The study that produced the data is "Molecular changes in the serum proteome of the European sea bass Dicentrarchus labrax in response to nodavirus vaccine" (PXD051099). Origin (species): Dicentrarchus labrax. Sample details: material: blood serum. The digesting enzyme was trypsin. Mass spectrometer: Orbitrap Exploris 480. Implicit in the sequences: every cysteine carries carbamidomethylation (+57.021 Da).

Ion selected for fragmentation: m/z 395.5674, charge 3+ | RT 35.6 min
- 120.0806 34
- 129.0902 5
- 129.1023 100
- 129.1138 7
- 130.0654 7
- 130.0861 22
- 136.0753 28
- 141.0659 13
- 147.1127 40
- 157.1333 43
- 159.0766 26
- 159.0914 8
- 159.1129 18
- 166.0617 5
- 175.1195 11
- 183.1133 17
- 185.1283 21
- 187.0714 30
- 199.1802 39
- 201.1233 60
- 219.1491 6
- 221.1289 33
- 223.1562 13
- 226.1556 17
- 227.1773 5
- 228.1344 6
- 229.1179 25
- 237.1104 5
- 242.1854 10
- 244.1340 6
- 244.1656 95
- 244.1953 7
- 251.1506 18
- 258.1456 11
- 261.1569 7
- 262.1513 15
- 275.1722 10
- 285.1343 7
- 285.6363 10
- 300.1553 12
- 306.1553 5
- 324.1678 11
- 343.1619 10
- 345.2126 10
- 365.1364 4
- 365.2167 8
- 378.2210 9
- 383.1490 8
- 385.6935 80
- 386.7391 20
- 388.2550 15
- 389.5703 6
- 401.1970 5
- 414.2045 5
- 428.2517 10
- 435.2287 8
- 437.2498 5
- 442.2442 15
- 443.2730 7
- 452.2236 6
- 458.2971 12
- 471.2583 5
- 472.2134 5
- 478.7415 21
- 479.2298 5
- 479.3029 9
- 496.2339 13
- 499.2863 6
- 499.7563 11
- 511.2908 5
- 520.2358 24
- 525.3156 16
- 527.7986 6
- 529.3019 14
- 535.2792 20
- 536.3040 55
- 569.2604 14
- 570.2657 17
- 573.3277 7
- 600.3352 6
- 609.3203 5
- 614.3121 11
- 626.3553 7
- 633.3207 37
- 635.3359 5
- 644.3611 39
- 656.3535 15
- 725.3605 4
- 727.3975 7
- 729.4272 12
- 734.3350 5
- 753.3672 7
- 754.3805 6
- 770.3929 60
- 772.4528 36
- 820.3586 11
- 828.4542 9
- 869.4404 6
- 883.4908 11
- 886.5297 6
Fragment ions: 129.1023 = y(1)-H2O+ | 130.0861 = y(1)-NH3+ | 147.1127 = y(1)+ | 201.1233 = a(2)+ | 226.1556 = y(2)-H2O+ | 229.1179 = b(2)+ | 244.1656 = y(2)+ | 300.1553 = b(3)+ | 345.2126 = y(3)+ | 378.2210 = y(7)-NH3++ | 428.2517 = internal DALK | 443.2730 = y(8)++ | 458.2971 = y(4)+ | 536.3040 = y(10)++ | 573.3277 = y(5)+ | 626.3553 = y(6)-H2O+ | 644.3611 = y(6)+ | 727.3975 = b(7)+ | 772.4528 = y(7)+
Top hit: IDALKADITPK
Certainty: 0.99
PTMs: none | Elemental formula: C53H93N13O17 | Error: -0.7 ppm | Explained intensity: 34% | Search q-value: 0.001 | Observed mass: 1183.680 Da | Residues the ladder does not order: none